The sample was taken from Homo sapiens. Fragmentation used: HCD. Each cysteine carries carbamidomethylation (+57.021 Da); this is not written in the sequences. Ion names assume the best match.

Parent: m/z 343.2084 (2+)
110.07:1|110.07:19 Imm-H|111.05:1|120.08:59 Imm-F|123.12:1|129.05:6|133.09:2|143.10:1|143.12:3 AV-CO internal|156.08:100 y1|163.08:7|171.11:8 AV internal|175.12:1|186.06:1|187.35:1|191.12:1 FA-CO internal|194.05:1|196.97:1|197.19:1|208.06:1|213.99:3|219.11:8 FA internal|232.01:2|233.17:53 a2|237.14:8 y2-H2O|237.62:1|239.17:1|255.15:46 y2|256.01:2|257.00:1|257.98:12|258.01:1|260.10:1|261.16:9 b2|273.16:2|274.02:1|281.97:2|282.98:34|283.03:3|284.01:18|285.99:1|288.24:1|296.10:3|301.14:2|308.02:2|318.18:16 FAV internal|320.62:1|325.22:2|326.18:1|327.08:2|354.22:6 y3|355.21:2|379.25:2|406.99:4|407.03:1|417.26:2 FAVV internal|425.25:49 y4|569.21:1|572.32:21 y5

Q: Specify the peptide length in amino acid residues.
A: Its length is 6 residues.

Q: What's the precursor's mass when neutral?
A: The m/z less the proton mass (1.00728), all multiplied by 2, is 684.402 Da.

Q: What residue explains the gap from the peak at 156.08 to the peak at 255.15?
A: The two peaks differ by 99.07; this matches valine (V), residue mass 99.07.

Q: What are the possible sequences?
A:
1) LFAVVH [95%]

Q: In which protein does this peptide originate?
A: Large ribosomal subunit protein bL21m (MRPL21, Q7Z2W9), residues 95 to 100.

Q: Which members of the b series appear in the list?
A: b2.

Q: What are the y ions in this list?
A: y1, y2, y3, y4 and y5.

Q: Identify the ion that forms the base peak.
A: Peak m/z 156.08 -> y1: the last residue (H), charge 1+.